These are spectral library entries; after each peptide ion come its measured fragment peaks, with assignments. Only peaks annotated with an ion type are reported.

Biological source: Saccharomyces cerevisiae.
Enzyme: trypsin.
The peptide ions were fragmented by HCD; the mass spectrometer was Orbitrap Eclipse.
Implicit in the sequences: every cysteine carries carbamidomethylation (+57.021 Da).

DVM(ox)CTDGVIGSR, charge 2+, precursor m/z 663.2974
175.1195 | 32 = y1
187.1081 | 67 = a2
215.1032 | 22 = b2
298.1407 | 8 = b3-64
308.0738 | 15 = int M(ox)C
319.1731 | 51 = y3
362.1389 | 28 = b3
432.2574 | 46 = y4
524.2490 | 21 = y10-64^2+
531.3245 | 9 = y5
556.2479 | 16 = y10^2+
588.3474 | 53 = y6
631.2990 | 9 = parent-64^2+
631.7953 | 12 = parent-64^2+ iso1
703.3740 | 45 = y7
804.4213 | 59 = y8
947.4306 | 7 = y9-17
964.4528 | 100 = y9
1047.4884 | 20 = y10-64
1111.4880 | 20 = y10
P(correct): 0.99

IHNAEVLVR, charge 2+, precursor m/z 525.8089
110.0714 | 27 = Imm-H
175.1195 | 19 = y1
223.1564 | 10 = a2
251.1511 | 40 = b2
252.1098 | 9 = int HN
365.1936 | 8 = b3
460.7530 | 9 = y8-17^2+
469.2656 | 68 = y8^2+
486.3409 | 8 = y4
615.3842 | 10 = y5
686.4208 | 28 = y6
783.4364 | 6 = y7-17
800.4639 | 100 = y7
937.5234 | 4 = y8
P(correct): 0.99

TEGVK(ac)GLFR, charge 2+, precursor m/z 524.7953
120.0810 | 34 = Imm-F
126.0916 | 57 = Imm-K(ac)-17
175.1196 | 34 = y1
203.1033 | 51 = a2
231.0984 | 27 = b2
270.1094 | 27 = b3-18
288.1204 | 18 = b3
331.7043 | 12 = y5^2+
369.1782 | 9 = b4-18
492.2944 | 45 = y4
662.3998 | 52 = y5
761.4672 | 11 = y6
818.4896 | 100 = y7
P(correct): 0.99